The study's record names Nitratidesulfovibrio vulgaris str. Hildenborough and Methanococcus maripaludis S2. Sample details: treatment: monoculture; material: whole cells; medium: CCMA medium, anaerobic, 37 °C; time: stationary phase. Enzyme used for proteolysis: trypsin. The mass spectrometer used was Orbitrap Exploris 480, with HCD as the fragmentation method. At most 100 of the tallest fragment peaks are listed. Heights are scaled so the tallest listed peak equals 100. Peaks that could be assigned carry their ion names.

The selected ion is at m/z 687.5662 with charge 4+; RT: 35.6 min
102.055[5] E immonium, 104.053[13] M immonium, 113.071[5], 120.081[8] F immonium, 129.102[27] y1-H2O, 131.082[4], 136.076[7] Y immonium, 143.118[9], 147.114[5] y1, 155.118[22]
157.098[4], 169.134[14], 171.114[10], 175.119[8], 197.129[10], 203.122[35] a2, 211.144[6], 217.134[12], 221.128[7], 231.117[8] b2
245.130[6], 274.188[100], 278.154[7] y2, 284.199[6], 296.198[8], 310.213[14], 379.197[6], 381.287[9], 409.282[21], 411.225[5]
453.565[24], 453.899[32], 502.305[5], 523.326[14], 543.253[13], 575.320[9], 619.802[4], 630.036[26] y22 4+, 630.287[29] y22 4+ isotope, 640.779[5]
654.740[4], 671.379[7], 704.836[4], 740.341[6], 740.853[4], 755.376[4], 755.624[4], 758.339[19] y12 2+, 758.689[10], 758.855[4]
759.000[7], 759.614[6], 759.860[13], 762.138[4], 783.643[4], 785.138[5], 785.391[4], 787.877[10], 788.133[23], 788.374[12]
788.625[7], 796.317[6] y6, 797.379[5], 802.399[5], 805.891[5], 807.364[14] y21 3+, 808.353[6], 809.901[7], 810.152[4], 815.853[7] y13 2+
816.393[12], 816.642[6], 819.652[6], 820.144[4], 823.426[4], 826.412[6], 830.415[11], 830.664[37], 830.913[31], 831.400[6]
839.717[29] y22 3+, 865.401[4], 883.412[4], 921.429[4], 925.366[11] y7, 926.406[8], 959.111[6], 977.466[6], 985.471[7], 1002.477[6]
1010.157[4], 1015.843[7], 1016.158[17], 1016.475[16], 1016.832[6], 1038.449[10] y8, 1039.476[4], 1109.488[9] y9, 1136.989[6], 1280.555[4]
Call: VMPFGGKGEDVDYDKALEEMEEMK (99%)
Share of listed intensity explained: 26%; Cleavages seen: 10 of 23; Source protein: Putative arsenical pump-driving ATPase (arsA, Q6M0V5); Residues: 197-220; Species: Methanococcus maripaludis; Precursor neutral mass: 2746.236 Da; Residues the ladder does not order: V1-M2, F4-V11, Y13-K15, E19-E22